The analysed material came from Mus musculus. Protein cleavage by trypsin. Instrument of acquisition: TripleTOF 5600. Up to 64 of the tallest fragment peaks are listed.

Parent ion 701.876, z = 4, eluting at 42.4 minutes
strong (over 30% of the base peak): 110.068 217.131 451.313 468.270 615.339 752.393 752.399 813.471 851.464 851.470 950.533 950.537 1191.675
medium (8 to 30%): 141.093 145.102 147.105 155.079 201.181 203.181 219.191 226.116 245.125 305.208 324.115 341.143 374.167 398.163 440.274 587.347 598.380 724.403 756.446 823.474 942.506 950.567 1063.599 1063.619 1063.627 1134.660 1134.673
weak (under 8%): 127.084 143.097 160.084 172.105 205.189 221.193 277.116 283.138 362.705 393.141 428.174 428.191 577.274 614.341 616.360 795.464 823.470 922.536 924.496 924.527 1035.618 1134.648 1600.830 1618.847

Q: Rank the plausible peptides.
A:
#1 (+304.21)-YFHVVIAGPQDSPFEGGTFK(+304.21) (0.99)

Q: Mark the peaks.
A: 110.068 = immonium H, 127.084 = GP-CO internal, 155.079 = GP internal, 217.131 = PF-CO internal, 226.116 = PQ internal, 245.125 = PF internal, 277.116 = FE internal, 283.138 = GPQ internal, 305.208 = intact tag, 341.143 = PQD internal, 374.167 = PFE internal, 398.163 = GPQD internal, 428.174 = PQDS internal, 440.274 = a_1, 451.313 = y_1, 468.270 = b_1, 587.347 = a_2, 598.380 = y_2, 615.339 = b_2, 724.403 = a_3, 752.399 = b_3, 756.446 = y_4, 795.464 = y_5-H2O, 813.471 = y_5, 823.470 = a_4, 851.470 = b_4, 922.536 = a_5, 924.496 = y_6-H2O, 942.506 = y_6, 950.537 = b_5, 1035.618 = a_6, 1063.627 = b_6, 1134.660 = b_7, 1191.675 = b_8, 1600.830 = b_12-H2O, 1618.847 = b_12